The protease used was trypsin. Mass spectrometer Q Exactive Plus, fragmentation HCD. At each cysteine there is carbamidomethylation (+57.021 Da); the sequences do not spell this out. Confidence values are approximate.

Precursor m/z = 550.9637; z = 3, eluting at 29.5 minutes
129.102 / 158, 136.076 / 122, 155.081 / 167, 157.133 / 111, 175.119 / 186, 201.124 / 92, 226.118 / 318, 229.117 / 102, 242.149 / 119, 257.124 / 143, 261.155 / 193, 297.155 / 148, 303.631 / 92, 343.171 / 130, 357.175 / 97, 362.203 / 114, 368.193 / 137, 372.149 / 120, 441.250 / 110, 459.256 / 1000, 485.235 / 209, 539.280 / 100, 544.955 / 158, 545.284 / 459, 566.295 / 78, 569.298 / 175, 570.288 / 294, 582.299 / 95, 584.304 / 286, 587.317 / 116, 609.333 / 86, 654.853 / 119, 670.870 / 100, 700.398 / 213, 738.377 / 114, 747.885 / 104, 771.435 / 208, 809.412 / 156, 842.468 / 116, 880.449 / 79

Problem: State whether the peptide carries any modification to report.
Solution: No, there is none to report.

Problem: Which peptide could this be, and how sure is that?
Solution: LDQQVPGAAALQPTNK
Confidence in the match: 0.99

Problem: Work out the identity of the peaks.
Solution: 129.102 (y_1-H2O), 155.081 (internal PG), 201.124 (a_2), 226.118 (internal QP), 229.117 (b_2), 242.149 (internal LQ), 257.124 (internal QQ), 261.155 (y_2), 297.155 (internal PGAA), 357.175 (b_3), 362.203 (y_3), 368.193 (internal PGAAA), 372.149 (internal DQQ), 441.250 (y_4-H2O), 459.256 (y_4), 485.235 (b_4), 545.284 (parent-NH3+++), 566.295 (b_5-H2O), 569.298 (y_5-H2O), 570.288 (y_5-NH3), 584.304 (b_5), 587.317 (y_5), 700.398 (y_6), 738.377 (b_7), 771.435 (y_7), 809.412 (b_8), 842.468 (y_8), 880.449 (b_9)

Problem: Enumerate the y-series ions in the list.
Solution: y2, y3, y4, y5, y6, y7 and y8.

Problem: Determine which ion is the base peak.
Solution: The peak at m/z 459.256 comes from y_4, that is, the last 4 residues (PTNK), charge 1+.

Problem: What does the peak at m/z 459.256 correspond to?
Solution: At m/z 459.256 the ion is y_4, which denotes the last 4 residues (PTNK), charge 1+.

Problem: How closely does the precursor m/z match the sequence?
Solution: m/z calculated: 550.9652. Resulting error: -2.7 ppm.